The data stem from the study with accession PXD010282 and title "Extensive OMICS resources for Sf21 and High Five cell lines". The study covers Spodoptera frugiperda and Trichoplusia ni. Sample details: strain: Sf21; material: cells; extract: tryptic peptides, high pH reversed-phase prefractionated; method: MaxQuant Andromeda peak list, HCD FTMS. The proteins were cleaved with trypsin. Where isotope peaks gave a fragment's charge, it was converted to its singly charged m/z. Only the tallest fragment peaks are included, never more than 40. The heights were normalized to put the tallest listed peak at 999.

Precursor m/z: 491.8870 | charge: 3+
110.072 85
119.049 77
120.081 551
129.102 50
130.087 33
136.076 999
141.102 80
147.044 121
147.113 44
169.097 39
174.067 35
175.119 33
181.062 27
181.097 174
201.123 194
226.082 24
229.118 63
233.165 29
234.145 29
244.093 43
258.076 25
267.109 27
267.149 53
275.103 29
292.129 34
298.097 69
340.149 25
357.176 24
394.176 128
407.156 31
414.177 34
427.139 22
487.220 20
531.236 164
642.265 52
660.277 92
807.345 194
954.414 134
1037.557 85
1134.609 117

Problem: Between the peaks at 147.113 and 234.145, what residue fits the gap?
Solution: Subtraction gives 87.032, which matches the residue mass of serine (S) (87.032).

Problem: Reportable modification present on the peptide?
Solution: Yes; carbamidomethylation on C9.

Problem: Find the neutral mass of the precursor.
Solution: 1472.639 Da = 3 × (m/z − 1.00728).

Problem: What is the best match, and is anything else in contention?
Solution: YQDLFFEHC[+57.0215]SK
Confidence: almost certain, 99%

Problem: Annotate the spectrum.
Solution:
147.113,y_1
234.145,y_2
394.176,y_3
531.236,y_4
660.277,y_5
807.345,y_6
954.414,y_7
292.129,b_2
407.156,b_3
129.102,y_1-H2O
130.087,y_1-NH3
642.265,y_5-H2O
275.103,b_2-NH3
201.123,internal DL-CO
229.118,internal DL
244.093,internal QD
267.109,internal EH
298.097,internal HC[+57.0215]
357.176,internal QDL
414.177,internal FEH
427.139,internal EHC[+57.0215]
110.072,H immonium
120.081,F immonium
136.076,Y immonium

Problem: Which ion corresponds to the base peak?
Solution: The ion Y immonium accounts for m/z 136.076: the immonium ion of tyrosine.

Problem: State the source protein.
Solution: Proteasome-associated protein ECM29 homolog isoform X1 (LOC118282409, A0A9R0DLS0, Spodoptera frugiperda), residues 1754 to 1764 (not unique: other genes encoding it, 1).

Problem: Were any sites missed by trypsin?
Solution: Zero.

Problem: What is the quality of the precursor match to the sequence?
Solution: Compared with the calculated m/z (491.8871), the error amounts to -0.2 ppm.